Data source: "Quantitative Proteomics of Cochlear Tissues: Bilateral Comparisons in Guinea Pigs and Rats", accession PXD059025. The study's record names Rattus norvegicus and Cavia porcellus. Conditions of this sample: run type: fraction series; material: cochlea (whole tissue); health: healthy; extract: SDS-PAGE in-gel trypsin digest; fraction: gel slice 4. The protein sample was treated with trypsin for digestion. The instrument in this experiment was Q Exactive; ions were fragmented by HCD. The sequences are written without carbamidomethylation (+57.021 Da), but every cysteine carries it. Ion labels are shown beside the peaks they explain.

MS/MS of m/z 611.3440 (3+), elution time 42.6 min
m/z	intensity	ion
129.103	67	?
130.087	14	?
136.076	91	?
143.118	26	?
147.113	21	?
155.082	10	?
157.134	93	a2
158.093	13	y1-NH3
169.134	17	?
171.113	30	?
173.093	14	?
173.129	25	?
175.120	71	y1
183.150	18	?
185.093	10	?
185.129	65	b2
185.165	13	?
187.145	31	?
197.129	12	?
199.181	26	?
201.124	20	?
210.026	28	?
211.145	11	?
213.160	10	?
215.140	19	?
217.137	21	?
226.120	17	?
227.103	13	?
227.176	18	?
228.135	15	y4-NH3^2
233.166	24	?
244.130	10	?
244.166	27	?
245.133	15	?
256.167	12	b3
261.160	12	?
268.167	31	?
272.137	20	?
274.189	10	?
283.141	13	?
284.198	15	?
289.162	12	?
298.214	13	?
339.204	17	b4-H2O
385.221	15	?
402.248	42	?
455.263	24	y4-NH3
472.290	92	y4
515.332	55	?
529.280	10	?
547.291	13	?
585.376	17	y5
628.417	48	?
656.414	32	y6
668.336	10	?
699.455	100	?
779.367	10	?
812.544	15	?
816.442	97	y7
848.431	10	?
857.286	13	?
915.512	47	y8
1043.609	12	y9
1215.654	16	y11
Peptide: AIATLFGDKVCAIPSLR [0.99]
Modifications: only the fixed ones | Chemical formula: C82H138N22O23S | Calculated mass: 1831.0026 Da | Error: +4.1 ppm | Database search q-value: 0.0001